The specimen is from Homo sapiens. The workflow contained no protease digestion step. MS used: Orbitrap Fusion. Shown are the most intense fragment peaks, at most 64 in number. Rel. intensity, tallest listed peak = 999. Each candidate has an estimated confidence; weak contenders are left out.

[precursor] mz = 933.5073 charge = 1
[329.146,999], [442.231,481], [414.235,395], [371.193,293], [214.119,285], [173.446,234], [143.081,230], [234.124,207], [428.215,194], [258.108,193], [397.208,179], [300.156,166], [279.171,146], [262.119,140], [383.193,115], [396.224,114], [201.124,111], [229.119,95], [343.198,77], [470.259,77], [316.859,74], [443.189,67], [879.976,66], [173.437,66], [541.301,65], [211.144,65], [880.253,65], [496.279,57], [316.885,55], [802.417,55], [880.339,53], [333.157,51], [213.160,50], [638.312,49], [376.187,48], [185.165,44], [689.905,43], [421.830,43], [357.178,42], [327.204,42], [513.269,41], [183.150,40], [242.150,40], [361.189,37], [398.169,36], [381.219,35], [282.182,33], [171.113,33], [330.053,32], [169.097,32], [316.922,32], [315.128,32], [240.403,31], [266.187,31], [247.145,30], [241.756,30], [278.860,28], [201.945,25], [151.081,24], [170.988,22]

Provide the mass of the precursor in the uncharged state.
The calculation (m/z − 1.00728) × 1 returns 932.500 Da.

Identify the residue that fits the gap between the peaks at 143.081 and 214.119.
The step is 71.038; alanine (A) has residue mass 71.037 and matches it.

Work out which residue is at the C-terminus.
Leucine or isoleucine [L/I].

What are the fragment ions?
- 279.171: y2+
- 143.081: b2+
- 214.119: b3+
- 329.146: b4+
- 442.231: b5+
- 541.301: b6+
- 802.417: b8+
- 638.312: b7-NH3+
- 414.235: a5+
- 258.108: int AAD
- 300.156: int ADI
- 327.204: int IVN
- 361.189: int VNF
- 371.193: int AADI

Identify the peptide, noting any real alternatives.
AAADIVNFL
Reliability: confident
Also possible: none close

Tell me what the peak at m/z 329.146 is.
The peak at m/z 329.146 belongs to b4+, i.e. the first 4 residues (AAAD), charge 1+.

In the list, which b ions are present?
b2, b3, b4, b5, b6 and b8.

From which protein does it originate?
Zinc finger and BTB domain-containing protein 22 (ZBTB22, O15209), residues 120 to 128.

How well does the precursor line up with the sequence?
With a calculated m/z of 933.5040, the error comes to +3.5 ppm.